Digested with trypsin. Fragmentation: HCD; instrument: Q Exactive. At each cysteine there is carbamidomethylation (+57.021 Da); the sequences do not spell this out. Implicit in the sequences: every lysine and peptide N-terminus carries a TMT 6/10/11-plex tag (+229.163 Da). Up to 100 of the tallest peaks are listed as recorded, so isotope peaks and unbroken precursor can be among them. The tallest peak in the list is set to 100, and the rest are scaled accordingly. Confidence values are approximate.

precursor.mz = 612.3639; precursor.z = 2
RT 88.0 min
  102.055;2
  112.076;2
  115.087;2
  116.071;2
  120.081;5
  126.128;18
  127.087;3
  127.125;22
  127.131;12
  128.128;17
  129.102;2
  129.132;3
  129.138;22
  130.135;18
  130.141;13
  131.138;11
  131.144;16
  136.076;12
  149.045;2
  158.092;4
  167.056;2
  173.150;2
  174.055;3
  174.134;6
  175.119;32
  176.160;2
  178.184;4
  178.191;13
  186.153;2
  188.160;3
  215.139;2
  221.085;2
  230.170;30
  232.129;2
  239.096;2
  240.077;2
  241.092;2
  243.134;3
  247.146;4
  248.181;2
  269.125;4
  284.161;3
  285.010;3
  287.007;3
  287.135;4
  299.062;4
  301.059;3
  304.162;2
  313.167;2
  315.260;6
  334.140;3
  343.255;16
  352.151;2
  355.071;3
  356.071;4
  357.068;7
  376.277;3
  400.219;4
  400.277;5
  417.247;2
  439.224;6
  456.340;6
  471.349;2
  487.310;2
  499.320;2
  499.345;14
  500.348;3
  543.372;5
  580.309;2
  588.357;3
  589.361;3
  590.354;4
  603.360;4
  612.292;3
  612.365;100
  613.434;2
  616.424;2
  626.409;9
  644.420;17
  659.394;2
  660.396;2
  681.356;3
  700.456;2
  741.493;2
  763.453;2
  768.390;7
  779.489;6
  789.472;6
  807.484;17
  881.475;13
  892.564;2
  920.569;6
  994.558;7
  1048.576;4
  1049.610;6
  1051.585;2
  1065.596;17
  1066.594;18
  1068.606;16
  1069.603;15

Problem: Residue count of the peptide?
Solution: 8 residues long.

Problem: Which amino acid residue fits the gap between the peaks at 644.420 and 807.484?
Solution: A difference of 163.064 is observed; it matches tyrosine (Y), residue mass 163.063.

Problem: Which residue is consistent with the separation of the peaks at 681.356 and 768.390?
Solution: The residue matching the gap of 87.034 is serine (S), residue mass 87.032.

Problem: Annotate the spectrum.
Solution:
| m/z | ion |
|---|---|
| 175.119 | y1 +R |
| 304.162 | y2 +E |
| 417.247 | y3 +L |
| 580.309 | y4 +Y |
| 681.356 | y5 +T |
| 768.390 | y6 +S |
| 881.475 | y7 +L |
| 343.255 | b1 +L |
| 456.340 | b2 +L |
| 543.372 | b3 +S |
| 644.420 | b4 +T |
| 807.484 | b5 +Y |
| 920.569 | b6 +L |
| 1049.610 | b7 +E |
| 158.092 | y1-NH3 |
| 287.135 | y2-NH3 |
| 400.219 | y3-NH3 |
| 626.409 | b4-H2O |
| 789.472 | b5-H2O |
| 315.260 | a1 |
| 616.424 | a4 |
| 779.489 | a5 |
| 603.360 | precursor-H2O 2+ |
| 612.365 | precursor 2+ |
| 334.140 | internal STY-H2O |
| 352.151 | internal STY |
| 102.055 | imm. E |
| 136.076 | imm. Y |
| 230.170 | tag ion |
| 126.128 | reporter |
| 127.125 | reporter |
| 127.131 | reporter |
| 128.128 | reporter |
| 129.132 | reporter |
| 129.138 | reporter |
| 130.135 | reporter |
| 130.141 | reporter |
| 131.138 | reporter |
| 131.144 | reporter |

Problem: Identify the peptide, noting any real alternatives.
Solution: LLSTYLER [0.99]